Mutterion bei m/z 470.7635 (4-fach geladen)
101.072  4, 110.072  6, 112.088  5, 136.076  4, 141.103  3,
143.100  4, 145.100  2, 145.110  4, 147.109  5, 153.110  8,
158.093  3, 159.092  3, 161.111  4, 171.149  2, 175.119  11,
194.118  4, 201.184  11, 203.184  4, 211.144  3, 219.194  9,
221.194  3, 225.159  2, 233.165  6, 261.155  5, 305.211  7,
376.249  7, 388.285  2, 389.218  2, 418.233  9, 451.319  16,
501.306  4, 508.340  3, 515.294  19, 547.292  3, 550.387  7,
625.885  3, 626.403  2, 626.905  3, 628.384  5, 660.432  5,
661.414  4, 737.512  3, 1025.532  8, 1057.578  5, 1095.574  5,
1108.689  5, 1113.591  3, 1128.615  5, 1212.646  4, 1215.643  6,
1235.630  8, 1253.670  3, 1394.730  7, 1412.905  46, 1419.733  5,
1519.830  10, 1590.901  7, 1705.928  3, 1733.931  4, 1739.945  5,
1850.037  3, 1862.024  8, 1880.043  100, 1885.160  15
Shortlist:
#1 (itraq8)-RGFSAN(deam)SARLPGVSR - 85%
#2 (itraq8)-RGFSANSAR(cit)LPGVSR - 5%
Positional isomers that this scan does not fully resolve.
Monoisotopic mass: 1879.0331 Da
Mass error: -4.4 ppm
Matched intensity: 40%
Cleavages seen: 9 of 14
Precursor neutral mass: 1879.025 Da
Residues the ladder does not order: G2-F3, N6-S7, A8-R9, P11-G12, V13-S14
Explained peaks (first sequence): 175.119 is y1 | 515.294 is y5 | 628.384 is y6 | 1057.578 is y10 | 1128.615 is y11 | 1215.643 is y12 | 1419.733 is y14 | 1025.532 is b7 | 1519.830 is b12 | 1705.928 is b14 | 158.093 is y1-NH3 | 501.306 is b2-NH3 | 1880.043 is parent | 112.088 is immonium R-NH3 | 305.211 is whole tag

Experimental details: The sample was prepared from Homo sapiens. Sample details: material: wound scraping; clinical group: neuropathic diabetic foot ulcer. The sample was digested using trypsin. Note that the instrument was Q Exactive. Peaks come from MaxQuant's processed lists, in which most multiply charged fragments are given as 1+.